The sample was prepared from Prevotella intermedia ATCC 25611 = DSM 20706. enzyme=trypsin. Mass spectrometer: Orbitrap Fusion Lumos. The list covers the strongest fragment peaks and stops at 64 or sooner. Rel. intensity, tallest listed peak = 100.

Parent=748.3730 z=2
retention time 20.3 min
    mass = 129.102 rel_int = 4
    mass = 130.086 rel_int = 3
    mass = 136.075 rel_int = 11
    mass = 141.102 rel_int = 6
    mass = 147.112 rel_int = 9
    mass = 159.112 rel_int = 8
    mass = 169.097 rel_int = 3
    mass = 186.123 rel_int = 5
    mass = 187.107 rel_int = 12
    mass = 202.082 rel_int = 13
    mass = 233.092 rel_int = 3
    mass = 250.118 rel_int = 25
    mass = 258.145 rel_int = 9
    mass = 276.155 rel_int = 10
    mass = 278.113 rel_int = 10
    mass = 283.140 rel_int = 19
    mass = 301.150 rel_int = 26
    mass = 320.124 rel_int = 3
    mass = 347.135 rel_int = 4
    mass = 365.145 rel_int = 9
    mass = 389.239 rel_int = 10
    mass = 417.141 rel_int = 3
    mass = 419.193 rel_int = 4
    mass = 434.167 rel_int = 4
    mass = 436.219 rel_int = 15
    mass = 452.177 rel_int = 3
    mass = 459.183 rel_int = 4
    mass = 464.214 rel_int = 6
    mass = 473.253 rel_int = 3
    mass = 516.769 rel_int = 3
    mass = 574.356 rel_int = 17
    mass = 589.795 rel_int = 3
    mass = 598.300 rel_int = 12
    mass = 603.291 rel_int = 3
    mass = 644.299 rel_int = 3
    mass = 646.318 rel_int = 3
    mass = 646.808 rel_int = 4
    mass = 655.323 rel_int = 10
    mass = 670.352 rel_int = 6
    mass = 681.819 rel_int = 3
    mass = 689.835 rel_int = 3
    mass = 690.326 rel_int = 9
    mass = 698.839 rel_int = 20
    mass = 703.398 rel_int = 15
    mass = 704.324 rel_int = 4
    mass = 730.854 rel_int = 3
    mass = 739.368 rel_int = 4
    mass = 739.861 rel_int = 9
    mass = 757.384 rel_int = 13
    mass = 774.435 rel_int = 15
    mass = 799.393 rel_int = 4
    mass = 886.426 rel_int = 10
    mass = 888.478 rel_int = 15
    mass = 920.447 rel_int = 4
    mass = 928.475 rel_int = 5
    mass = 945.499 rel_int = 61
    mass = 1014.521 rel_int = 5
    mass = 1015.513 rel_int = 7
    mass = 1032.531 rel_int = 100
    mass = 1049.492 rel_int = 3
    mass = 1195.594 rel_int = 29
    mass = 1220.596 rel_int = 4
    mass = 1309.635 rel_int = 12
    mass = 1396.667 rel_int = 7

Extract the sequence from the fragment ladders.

The neutral mass calculated from the precursor m/z 748.3730 and charge 2+ is 1494.731 Da.

y series | from C-terminus | start H2O + H+ (19.018):
y1 147.112: +128.094 = K
y2 276.155: +129.043 = E
y3 389.239: +113.084 = L/I
y4 574.356: +185.117 = K(+57.02)
y5 703.398: +129.042 = E
y6 774.435: +71.037 = A
y7 888.478: +114.043 = N
y8 945.499: +57.021 = G
y9 1032.531: +87.032 = S
y10 1195.594: +163.063 = Y
y11 1309.635: +114.041 = N
y12 1396.667: +87.032 = S
Subtract the last y ion from the whole peptide (MH+): 99.07 = V

Stepping through the b ions from the N-terminus, beginning from a proton (1.007):
b2 187.107: +186.100 = possibly S + V (order not shown)
b3 301.150: +114.043 = N
b4 464.214: +163.064 = Y
b ion 1220.596: +756.382 = an unresolved gap
From the final b ion to the full peptide (MH+, water subtracted): 257.13 = possibly A + W, or E + K, or R + T (order not shown)

Match: VSNYSGNAEK[+57.0215]IEK, calculated mass 1494.731 Da. Note that the steps do not separate L from I.

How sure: highly likely, 90%
Peak labels:
- y9, 1032.531
- y8, 945.499
- y10, 1195.594
- b3, 301.150
- internal-NY-CO, 250.118
- y12++, 698.839
- b3-H2O, 283.140
- y4, 574.356
- y6, 774.435
- a4, 436.219
- y5, 703.398
- y7, 888.478
- internal-SN, 202.082
- b2, 187.107
- y10++, 598.300
- y11, 1309.635
- immonium Y, 136.075
- y3, 389.239
- internal-NY, 278.113
- y2, 276.155
- y11++, 655.323
- internal-SNY, 365.145
- y1, 147.112
- y2-H2O, 258.145
- precursor-NH3++, 739.861
- y12-NH3++, 690.326
- a2, 159.112
- y9-NH3, 1015.513
- y12, 1396.667
- b4, 464.214
- y9-H2O, 1014.521
- y8-NH3, 928.475
- y1-H2O, 129.102
- precursor-H2O++, 739.368
- internal-SNY-H2O, 347.135
- b11, 1220.596
- y11-NH3++, 646.808
- y11-H2O++, 646.318
- y1-NH3, 130.086
- y9++, 516.769
- y8++, 473.253
- b2-H2O, 169.097
- internal-SNYS, 452.177
- y12-H2O++, 689.835